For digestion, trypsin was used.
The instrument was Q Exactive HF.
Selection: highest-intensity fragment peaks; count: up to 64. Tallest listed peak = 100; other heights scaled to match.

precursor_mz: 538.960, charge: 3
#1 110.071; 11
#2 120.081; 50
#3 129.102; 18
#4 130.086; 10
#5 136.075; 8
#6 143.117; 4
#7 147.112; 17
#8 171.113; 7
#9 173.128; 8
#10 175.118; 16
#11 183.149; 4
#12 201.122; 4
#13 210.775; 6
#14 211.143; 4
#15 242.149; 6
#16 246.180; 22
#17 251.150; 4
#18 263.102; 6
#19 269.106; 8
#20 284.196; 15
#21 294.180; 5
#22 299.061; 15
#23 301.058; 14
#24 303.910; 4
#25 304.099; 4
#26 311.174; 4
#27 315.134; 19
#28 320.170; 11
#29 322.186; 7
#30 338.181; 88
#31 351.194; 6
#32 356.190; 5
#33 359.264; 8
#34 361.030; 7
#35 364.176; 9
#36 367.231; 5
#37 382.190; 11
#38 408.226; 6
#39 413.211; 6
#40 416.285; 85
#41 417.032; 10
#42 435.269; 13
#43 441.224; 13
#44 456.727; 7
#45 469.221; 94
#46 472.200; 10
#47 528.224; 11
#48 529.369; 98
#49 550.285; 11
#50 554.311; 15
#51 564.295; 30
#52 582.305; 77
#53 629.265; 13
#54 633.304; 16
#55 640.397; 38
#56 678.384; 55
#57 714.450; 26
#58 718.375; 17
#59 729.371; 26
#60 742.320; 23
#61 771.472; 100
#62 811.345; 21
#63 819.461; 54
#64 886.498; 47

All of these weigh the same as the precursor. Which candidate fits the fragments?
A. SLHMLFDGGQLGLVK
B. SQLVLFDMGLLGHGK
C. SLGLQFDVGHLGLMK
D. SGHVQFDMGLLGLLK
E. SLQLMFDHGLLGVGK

A, sequence SLHMLFDGGQLGLVK. The b and y ions that match come to 13 for A, 1 for B, 2 for C, 1 for D and 2 for E.

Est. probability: 0.99
Labelled peaks: 110.071 = immonium H; 120.081 = immonium F; 129.102 = y1-H2O+; 130.086 = y1-NH3+; 143.117 = int. LG-CO; 147.112 = y1+; 171.113 = int. LG; 173.128 = a2+; 201.122 = b2+; 242.149 = int. QL; 246.180 = y2+; 251.150 = int. LH; 263.102 = int. FD; 269.106 = int. HM; 284.196 = int. LGL; 320.170 = b3-H2O+; 338.181 = b3+; 356.190 = int. GGQL; 359.264 = y3+; 382.190 = int. LHM; 416.285 = y4+; 441.224 = a4+; 469.221 = b4+; 529.369 = y5+; 554.311 = a5+; 564.295 = b5-H2O+; 582.305 = b5+; 640.397 = y6-NH3+; 714.450 = y7+; 729.371 = b6+; 771.472 = y8+; 886.498 = y9+